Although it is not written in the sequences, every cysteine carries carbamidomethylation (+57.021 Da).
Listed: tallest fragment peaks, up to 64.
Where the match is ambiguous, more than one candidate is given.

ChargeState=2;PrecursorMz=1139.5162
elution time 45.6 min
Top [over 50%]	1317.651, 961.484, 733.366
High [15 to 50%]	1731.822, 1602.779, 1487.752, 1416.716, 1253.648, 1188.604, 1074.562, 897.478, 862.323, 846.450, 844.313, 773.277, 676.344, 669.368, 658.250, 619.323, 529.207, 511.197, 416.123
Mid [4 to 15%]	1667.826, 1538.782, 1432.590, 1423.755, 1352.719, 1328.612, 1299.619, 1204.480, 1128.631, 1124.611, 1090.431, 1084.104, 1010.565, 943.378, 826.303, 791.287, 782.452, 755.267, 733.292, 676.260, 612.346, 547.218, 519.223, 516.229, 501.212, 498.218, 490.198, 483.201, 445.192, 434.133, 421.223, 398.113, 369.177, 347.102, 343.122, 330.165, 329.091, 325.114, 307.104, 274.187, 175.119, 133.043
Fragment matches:
175.119  y1 +R
274.187  y2 +V
421.223  y3 +M[+15.9949]
619.323  y5 +PT
676.344  y6 +G
733.366  y7 +G
846.450  y8 +I
961.484  y9 +D
1074.562  y10 +I
1188.604  y11 +N
1317.651  y12 +E
1416.716  y13 +V
1487.752  y14 +A
1602.779  y15 +D
1731.822  y16 +E
347.102  b3 +EGC
434.133  b4 +S
547.218  b5 +L
676.260  b6 +E
791.287  b7 +D
862.323  b8 +A
1090.431  b10 +VE
1204.480  b11 +N
1432.590  b13 +ID
612.346  y6-CH4SO
669.368  y7-CH4SO
782.452  y8-CH4SO
897.478  y9-CH4SO
1010.565  y10-CH4SO
1124.611  y11-CH4SO
1253.648  y12-CH4SO
1352.719  y13-CH4SO
1423.755  y14-CH4SO
1538.782  y15-CH4SO
1667.826  y16-CH4SO
329.091  b3-H2O
416.123  b4-H2O
529.207  b5-H2O
658.250  b6-H2O
773.277  b7-H2O
844.313  b8-H2O
943.378  b9-H2O
519.223  a5
330.165  internal SLE
445.192  internal SLED
490.198  internal CSLE
133.043  imm. C(cam)
Sequence: EGCSLEDAVENIDIGGPTM[+15.9949]VR (very strong, 99%)
PTMs: oxidation on M19
Molecular formula: C92H152N26O37S2
Error: -3.3 ppm
Bond coverage: 17 of 20
Measured neutral mass: 2277.018 Da

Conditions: The peptides come from proteins digested with trypsin. Instrument: Orbitrap Exploris 480 (fragmentation by HCD).